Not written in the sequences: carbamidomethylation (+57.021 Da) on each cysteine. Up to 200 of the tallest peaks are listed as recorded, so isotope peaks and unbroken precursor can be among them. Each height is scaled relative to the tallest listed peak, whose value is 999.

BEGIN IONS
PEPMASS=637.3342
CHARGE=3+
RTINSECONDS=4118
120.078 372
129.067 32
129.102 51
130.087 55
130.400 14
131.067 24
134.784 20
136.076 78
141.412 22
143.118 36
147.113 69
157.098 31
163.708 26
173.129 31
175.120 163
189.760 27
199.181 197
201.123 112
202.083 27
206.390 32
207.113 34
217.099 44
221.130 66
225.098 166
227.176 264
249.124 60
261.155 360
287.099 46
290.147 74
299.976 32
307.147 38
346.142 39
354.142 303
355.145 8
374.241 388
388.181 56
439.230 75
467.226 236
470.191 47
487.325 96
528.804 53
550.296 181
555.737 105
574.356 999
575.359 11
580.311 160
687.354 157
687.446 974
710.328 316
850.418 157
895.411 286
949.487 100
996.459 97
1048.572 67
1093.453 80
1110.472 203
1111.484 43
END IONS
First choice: SHEIIEDDNGLISILGGK
Conf.: 99%
Precursor error: +0.8 ppm
Intensity explained: 64%
Cleavages seen: 11 of 17
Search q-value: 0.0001
Protein match: Glycerol-3-phosphate dehydrogenase (PF3D7_0306400, O97245)
Taxon: Plasmodium falciparum
Order taken from the database: S1-H2, E6-G10
Labelled peaks:
m/z 574.356: y6
m/z 687.446: y7
m/z 374.241: y4
m/z 261.155: y3
m/z 354.142: b3
m/z 227.176: int(II)
m/z 467.226: b4
m/z 1110.472: b10
m/z 199.181: int(II-CO)
m/z 225.098: b2
m/z 580.311: b5
m/z 201.123: int(IS)
m/z 555.737: b10++
m/z 487.325: y5
m/z 1093.453: b10-NH3
m/z 439.230: a4
m/z 147.113: y1
m/z 130.087: y1-NH3
m/z 129.102: y1-H2O
m/z 287.099: int(DNG)
m/z 1111.484: b10 isotope
m/z 173.129: int(IS-CO)
m/z 575.359: y6 isotope
m/z 355.145: b3 isotope

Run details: The sample under study is from Plasmodium falciparum 3D7. The study tests how inhibiting N-myristoyltransferase with IMP-1002 during schizogony affects protein myristoylation in synchronized blood-stage Plasmodium falciparum. Parasites were metabolically labelled with the myristic acid analogue YnMyr for 11 hours (34 to 45 hours post-invasion) in the presence of IMP-1002 or DMSO. Labelled proteins were click-tagged, enriched on neutravidin and quantified label-free, with 3 biological replicates each injected 3 times. Saponin-lysed parasites; YnMyr-labelled proteins clicked to AzTB biotin, neutravidin-enriched, reduced, alkylated, on-bead trypsin digested, StageTip desalted; nanoLC C18 50 cm, Q Exactive DDA HCD, label-free quantification. The sample: strain: 3D7; material: schizont-stage parasites (saponin-lysed infected erythrocytes); treatment: vehicle (DMSO); time: 11 hours labelling, 34 to 45 hours post-invasion; medium: RPMI 1640 with Albumax II; extract: YnMyr-labelled proteins, neutravidin enriched. Protease used: trypsin. Spectrometer: Q Exactive.